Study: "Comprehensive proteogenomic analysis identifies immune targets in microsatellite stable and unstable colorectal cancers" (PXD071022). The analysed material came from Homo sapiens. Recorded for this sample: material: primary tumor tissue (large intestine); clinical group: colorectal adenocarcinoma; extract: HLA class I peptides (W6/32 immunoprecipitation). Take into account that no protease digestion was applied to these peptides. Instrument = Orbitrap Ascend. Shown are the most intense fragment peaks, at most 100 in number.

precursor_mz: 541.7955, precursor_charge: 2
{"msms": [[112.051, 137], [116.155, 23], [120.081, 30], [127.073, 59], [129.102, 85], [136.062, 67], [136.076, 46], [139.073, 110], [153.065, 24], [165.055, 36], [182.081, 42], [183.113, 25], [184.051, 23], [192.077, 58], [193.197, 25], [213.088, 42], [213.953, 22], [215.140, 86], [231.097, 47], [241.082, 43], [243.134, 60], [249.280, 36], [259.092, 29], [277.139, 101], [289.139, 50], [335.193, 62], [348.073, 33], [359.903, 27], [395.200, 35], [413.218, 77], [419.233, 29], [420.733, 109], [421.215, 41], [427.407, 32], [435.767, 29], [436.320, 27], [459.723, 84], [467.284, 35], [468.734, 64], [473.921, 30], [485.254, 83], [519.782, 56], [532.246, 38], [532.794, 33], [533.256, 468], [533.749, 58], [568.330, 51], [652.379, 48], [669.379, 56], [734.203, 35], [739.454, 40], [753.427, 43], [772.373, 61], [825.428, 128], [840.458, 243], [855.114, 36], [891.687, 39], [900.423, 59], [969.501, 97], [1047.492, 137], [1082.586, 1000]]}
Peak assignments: y1 +Y (182.08) | y5 (652.38) | y6 +T (753.43) | y7 +S (840.46) | y7++ (420.73) | y8 +E (969.50) | y8++ (485.25) | b2 +IE (243.13) | a2 (215.14) | prec-H2O++ (532.79) | prec (1082.59) | Y immonium (136.08)
Putative peptide: IESTSKRVY
Chance of being right: 99%
Mods: none
Elemental formula: C47H79N13O16
Calculated mass: 1081.5768 Da
Precursor error: -0.3 ppm
Intensity explained: 39%
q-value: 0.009
From protein: Centrosome-associated protein 350 (CEP350, Q5VT06)
Organism: Homo sapiens
Observed mass: 1081.576 Da
Order not shown by the fragments: S5-V8